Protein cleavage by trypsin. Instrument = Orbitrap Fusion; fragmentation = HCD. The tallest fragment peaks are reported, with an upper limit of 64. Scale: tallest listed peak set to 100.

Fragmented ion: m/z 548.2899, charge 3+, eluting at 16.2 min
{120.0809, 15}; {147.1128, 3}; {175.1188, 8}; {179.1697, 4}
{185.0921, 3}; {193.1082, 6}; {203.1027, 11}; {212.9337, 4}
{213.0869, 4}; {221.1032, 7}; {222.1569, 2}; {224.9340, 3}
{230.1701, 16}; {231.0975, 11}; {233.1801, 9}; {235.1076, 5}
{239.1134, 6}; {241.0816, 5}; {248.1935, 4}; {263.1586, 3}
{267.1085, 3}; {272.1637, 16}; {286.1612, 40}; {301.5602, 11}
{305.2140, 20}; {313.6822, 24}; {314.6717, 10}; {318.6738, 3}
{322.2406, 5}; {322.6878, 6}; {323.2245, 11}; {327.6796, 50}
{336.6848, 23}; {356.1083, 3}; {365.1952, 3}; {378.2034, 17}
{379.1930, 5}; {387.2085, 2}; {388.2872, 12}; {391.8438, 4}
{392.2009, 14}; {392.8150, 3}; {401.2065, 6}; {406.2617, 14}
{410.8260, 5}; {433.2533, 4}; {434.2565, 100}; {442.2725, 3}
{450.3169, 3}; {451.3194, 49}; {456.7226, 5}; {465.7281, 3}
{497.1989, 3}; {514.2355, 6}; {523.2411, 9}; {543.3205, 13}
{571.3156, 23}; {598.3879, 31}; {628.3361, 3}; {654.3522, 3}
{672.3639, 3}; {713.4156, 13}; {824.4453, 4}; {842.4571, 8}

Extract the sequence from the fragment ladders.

The precursor at m/z 548.2899, charge 3+, has a neutral mass of 1641.848 Da.

The y-ion series, read from the C-terminus, with a start of 19.018 (water plus a proton):
y1 451.3194: +432.3016 = K(+304.21)
y2 598.3879: +147.0685 = F
y3 713.4156: +115.0277 = D
y4 842.4571: +129.0415 = E
MH+ exceeds the last y ion by 800.40, corresponding to unidentified residues

b ladder (N-terminus first), start = proton (1.007):
b1 434.2565: +433.2492 = E with the terminal +304.21
b2 571.3156: +137.0591 = H
b3 672.3639: +101.0483 = T

Joining the ladders at b 672.3639 and y 842.4571: 129.04 = E

Calculated mass 1641.850 Da; matched peptide (tmtpro)-EHTEEDFK(tmtpro).

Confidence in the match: secure, 99%
Explained peaks: 120.08 (Imm-F) | 203.10 (internal-TE-CO) | 213.09 (internal-TE-H2O) | 221.10 (internal-HT-H2O) | 231.10 (internal-TE) | 239.11 (internal-HT) | 286.16 (b2++) | 305.21 (cleaved tag) | 327.68 (b3-H2O++) | 336.68 (b3++) | 392.20 (b4-H2O++) | 401.21 (b4++) | 406.26 (a1) | 434.26 (b1) | 451.32 (y1) | 456.72 (b5-H2O++) | 465.73 (b5++) | 497.20 (internal-HTEE) | 514.24 (b6-H2O++) | 523.24 (b6++) | 543.32 (a2) | 571.32 (b2) | 598.39 (y2) | 654.35 (b3-H2O) | 672.36 (b3) | 713.42 (y3) | 824.45 (y4-H2O) | 842.46 (y4)